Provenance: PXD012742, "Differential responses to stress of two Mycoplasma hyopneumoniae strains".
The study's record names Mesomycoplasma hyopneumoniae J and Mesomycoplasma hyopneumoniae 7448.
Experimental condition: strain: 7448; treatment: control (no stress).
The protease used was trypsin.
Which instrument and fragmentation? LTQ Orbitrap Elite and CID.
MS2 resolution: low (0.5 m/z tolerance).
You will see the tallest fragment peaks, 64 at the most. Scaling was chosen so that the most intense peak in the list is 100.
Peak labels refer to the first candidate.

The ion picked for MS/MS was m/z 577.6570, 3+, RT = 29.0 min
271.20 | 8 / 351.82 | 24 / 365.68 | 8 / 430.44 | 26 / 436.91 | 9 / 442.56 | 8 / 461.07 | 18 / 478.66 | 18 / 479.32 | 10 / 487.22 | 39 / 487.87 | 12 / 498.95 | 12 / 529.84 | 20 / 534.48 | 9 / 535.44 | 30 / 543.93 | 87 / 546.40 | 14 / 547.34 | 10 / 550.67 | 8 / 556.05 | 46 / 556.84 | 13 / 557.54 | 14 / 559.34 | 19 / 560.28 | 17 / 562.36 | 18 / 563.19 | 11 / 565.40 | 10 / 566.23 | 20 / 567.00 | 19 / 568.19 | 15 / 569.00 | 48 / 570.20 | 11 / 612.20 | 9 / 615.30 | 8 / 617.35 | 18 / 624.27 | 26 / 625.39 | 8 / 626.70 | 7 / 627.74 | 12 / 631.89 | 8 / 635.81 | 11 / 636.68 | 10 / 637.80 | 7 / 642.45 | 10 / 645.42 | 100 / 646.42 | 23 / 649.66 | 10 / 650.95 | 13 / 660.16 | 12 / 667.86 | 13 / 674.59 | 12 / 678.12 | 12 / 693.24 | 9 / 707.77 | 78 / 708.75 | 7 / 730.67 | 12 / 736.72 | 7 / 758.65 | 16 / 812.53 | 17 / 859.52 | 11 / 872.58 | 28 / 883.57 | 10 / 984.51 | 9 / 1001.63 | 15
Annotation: b(7)^2 = 430.44, y(8)^2 = 436.91, b(8)^2 = 487.22, b(9)^2 = 543.93, y(11)^2 = 615.30, b(5) = 617.35, b(11)^2 = 635.81, y(6) = 645.42, y(6)+i = 646.42, b(13)^2 = 736.72, b(7) = 859.52, y(8) = 872.58, y(9) = 1001.63
Candidate sequences:
1) M[Oxidation]LKNNIENLAINSLK (0.99)
PTMs: oxidation on M1; Formula: C74H131N21O24S; Monoisotopic mass: 1729.9397 Da; Mass error: +5.5 ppm; Intensity explained: 32%; Backbone bonds with an ion: 8 of 14; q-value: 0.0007; Source protein: transketolase (tkt, Q4A9Q9); Protein positions: 1-15; Species: Mesomycoplasma hyopneumoniae; Residues the ladder does not order: M1-N4, A10-I11, N12-S13, L14-K15